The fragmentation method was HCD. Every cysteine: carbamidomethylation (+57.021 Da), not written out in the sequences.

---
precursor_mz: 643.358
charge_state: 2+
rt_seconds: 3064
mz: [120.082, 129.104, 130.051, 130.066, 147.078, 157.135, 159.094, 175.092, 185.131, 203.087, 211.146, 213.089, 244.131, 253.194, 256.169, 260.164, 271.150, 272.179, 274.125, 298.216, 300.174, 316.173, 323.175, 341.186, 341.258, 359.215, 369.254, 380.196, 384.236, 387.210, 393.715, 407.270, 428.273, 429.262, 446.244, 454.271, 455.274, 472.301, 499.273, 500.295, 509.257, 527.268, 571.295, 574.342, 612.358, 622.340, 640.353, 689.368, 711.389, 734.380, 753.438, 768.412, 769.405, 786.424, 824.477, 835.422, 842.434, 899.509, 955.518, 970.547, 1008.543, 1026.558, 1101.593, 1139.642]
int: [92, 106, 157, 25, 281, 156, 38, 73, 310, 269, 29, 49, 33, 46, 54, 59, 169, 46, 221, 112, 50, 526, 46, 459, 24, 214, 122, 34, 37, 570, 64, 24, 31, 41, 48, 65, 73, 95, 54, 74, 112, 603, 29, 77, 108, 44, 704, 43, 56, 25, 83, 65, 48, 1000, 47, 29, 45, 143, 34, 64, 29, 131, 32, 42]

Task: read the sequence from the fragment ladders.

For the precursor at m/z 643.358 in charge state 2+, the neutral mass is 1284.701 Da.

y ladder, read from the C-terminal end, beginning with water plus a proton (19.018):
y1 147.078: +128.060 = Q
y2 260.164: +113.086 = L/I
y3 446.244: +186.080 = W
y4 574.342: +128.098 = K
y5 689.368: +115.026 = D
y6 786.424: +97.056 = P
y7 899.509: +113.085 = L/I
y8 970.547: +71.038 = A
y9 1101.593: +131.046 = M
Whole peptide (MH+) minus the last y ion: 184.12 = a gap consistent with A + L/I

b series, N-terminal end first, starting from the mass of a proton (1.007):
b2 185.131: +184.124 = a gap consistent with A + L/I
b3 316.173: +131.042 = M
b4 387.210: +71.037 = A
b5 500.295: +113.085 = L/I
b(n) 1026.558: +526.263 = an unread stretch
b(n) 1139.642: +113.084 = L/I
The whole peptide (MH+ - H2O) lies 128.06 above the last b ion, matching Q

What the steps support is [gap 184.124]MALPDKWLQ; they leave the rest open. Any L could be I.

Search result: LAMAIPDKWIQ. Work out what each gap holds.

184.124 = LA (calculated 184.121)
Peptide mass: 1284.690 Da (calculated).

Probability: 0.99
Peak labels:
147.078,y1
260.164,y2
446.244,y3
574.342,y4
689.368,y5
786.424,y6
393.715,y6 2+
899.509,y7
970.547,y8
1101.593,y9
185.131,b2
316.173,b3
387.210,b4
500.295,b5
1026.558,b9
1139.642,b10
130.051,y1-NH3
768.412,y6-H2O
1008.543,b9-H2O
157.135,a2
359.215,a4
472.301,a5
175.092,int. AM-CO
203.087,int. AM
211.146,int. IP
213.089,int. PD
244.131,int. DK
272.179,int. WI-CO
274.125,int. AMA
300.174,int. WI
341.186,int. PDK
428.273,int. KWI
454.271,int. IPDK
527.268,int. PDKW
640.353,int. PDKWI
159.094,imm(W)